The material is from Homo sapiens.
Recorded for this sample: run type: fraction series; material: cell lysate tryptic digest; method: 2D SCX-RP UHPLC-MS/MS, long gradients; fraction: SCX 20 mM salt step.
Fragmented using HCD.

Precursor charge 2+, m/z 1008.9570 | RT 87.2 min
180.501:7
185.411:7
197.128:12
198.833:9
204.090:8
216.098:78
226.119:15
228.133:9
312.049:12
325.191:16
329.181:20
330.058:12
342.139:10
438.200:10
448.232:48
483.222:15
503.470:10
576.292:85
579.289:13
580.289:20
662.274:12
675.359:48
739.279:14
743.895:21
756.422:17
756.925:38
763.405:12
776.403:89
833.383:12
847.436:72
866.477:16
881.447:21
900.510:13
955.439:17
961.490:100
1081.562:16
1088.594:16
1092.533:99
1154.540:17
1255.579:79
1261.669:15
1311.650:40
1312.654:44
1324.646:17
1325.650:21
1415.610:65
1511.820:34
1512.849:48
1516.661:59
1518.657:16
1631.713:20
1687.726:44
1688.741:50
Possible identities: {"TNLGNTC[Carbamidomethyl]YMNATVQC[Carbamidomethyl]IR via the M+1 peak": "90%"}
Molecular formula: C81H134N26O28S3; Intensity explained: 59%; Bonds covered: 12 of 16; Protein: Ubiquitin carboxyl-terminal hydrolase 14 (USP14, P54578); Taxon: Homo sapiens; Residues the ladder does not order: T1-N2, G4-N5, C15-R17
What each peak is: 216.098 is b2 | 228.133 is NL internal | 329.181 is b3 | 448.232 is y3 | 483.222 is b5-NH3 | 576.292 is y4 | 675.359 is y5 | 776.403 is y6 | 847.436 is y7 | 961.490 is y8 | 1092.533 is y9 | 1255.579 is y10 | 1415.610 is y11 | 1516.661 is y12 | 1687.726 is y14 | 1688.741 is y14 iso1